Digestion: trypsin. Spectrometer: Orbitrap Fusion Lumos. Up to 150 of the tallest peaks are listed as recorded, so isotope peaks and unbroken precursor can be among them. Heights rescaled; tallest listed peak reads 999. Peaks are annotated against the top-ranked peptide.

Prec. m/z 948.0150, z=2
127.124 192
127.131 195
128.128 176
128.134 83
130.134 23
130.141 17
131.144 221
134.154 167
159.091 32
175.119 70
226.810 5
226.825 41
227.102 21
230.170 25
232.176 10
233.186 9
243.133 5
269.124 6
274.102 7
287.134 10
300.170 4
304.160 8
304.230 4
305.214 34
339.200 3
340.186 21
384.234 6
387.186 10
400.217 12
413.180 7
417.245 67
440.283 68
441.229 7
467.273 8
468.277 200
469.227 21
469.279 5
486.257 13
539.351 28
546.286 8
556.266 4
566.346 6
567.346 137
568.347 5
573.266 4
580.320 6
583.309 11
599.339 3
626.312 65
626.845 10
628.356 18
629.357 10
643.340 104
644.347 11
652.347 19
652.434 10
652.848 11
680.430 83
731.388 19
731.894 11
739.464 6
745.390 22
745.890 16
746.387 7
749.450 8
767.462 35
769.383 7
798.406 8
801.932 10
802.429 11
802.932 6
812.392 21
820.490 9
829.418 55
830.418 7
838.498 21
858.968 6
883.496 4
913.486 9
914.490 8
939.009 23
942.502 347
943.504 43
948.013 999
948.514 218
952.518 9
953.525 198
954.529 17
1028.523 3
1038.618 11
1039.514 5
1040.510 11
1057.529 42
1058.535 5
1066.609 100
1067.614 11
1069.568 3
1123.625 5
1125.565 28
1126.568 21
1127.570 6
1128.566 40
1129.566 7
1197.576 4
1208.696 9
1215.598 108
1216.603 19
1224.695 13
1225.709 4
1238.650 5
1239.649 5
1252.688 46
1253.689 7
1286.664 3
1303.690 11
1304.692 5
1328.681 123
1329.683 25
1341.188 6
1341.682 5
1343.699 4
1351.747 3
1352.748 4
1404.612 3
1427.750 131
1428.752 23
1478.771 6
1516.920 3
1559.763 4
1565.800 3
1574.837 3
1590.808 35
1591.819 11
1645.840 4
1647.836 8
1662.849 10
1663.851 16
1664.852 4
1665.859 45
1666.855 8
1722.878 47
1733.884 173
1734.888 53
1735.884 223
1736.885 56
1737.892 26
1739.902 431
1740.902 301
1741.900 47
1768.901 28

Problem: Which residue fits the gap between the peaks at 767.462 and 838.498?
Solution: Gap 71.036: alanine (A), residue mass 71.037.

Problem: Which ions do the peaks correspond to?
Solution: y1 +R (175.12); y2 +E (304.16); y3 +L (417.25); y4 +E (546.29); y5 +P (643.34); y6 +W (829.42); y7 +I (942.50); y8 +D (1057.53); y9 +A (1128.57); y10 +S (1215.60); y11 +L (1328.68); y12 +V (1427.75); b1 +[TMTpro]-Y (468.28); b2 +V (567.35); b3 +L (680.43); b4 +S (767.46); b5 +A (838.50); b6 +D (953.53); b7 +I (1066.61); b8 +W (1252.69); b10 +PE (1478.77); y2-NH3 (287.13); y3-NH3 (400.22); y5-NH3 (626.31); y6-NH3 (812.39); y8-H2O (1039.51); y8-NH3 (1040.51); b4-H2O (749.45); b5-H2O (820.49); a1 (440.28); a2 (539.35); a3 (652.43); a4 (739.46); a7 (1038.62); a8 (1224.70); parent-H2O²⁺ (939.01); parent²⁺ (948.01); int. PE (227.10); int. EL (243.13); int. SAD (274.10); int. IW (300.17); int. PEL (340.19); int. LSAD (387.19); int. WPE (413.18); int. PELE (469.23); imm(W) (159.09); cleaved tag (305.21); reporter (127.12); reporter (127.13); reporter (128.13); reporter (128.13); reporter (130.13); reporter (130.14); reporter (131.14); reporter (134.15); b1 isotope (469.28); b2 isotope (568.35); y5 isotope (644.35); y6 isotope (830.42); y7 isotope (943.50); parent²⁺ isotope (948.51); b6 isotope (954.53); y8 isotope (1058.54); b7 isotope (1067.61); y9 isotope (1129.57); y10 isotope (1216.60); a8 isotope (1225.71); b8 isotope (1253.69); y11 isotope (1329.68); y12 isotope (1428.75)

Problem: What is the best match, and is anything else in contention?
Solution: [TMTpro]-YVLSADIWPELER
Confidence: 99%
Next best: none in contention
Further peaks fit a co-eluting peptide: [TMTpro]-GRPNTTVESGWLIPDAVDLGPWR (3+), giving y5 (628.36); y8 (913.49); y10 (1125.57); y11 (1238.65); b10 (1303.69)